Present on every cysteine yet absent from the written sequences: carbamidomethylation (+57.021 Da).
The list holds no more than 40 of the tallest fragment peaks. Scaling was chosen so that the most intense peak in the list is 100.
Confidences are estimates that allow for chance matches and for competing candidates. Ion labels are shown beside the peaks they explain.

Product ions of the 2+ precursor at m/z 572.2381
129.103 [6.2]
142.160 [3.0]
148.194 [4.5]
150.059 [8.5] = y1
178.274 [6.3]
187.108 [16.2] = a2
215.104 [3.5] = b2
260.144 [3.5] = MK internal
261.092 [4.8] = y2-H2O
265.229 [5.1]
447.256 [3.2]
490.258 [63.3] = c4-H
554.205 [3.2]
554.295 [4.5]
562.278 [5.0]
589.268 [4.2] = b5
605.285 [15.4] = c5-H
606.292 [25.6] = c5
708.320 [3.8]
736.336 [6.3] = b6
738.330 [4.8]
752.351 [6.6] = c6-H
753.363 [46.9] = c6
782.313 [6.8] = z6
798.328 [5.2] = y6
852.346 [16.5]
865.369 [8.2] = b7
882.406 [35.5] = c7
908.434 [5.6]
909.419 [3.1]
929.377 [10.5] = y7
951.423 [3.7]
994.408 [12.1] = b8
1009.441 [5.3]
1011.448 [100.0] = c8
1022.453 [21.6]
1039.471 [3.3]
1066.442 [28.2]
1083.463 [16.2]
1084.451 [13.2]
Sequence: DVMKDFEEM, high
Calculated mass: 1142.4624 Da; Mass error: -0.7 ppm; Share of listed intensity explained: 70%; Backbone bonds with an ion: 6 of 8; Protein: Cytochrome c oxidase subunit 6C (COX6C, P09669); Protein positions: 57-65; Protein's organism: Homo sapiens; Measured neutral mass: 1142.462 Da; Stretches of unproven order: D1-V2, K4-D5

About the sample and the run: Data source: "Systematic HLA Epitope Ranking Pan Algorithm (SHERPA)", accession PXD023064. Source species: Homo sapiens. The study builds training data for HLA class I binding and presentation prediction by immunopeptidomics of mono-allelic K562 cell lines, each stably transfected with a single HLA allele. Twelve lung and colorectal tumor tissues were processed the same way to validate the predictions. Was there a digestion step? No, the peptides were measured without protease treatment. The fragmentation method was EThcD, and the measurements were made on Orbitrap Fusion Lumos.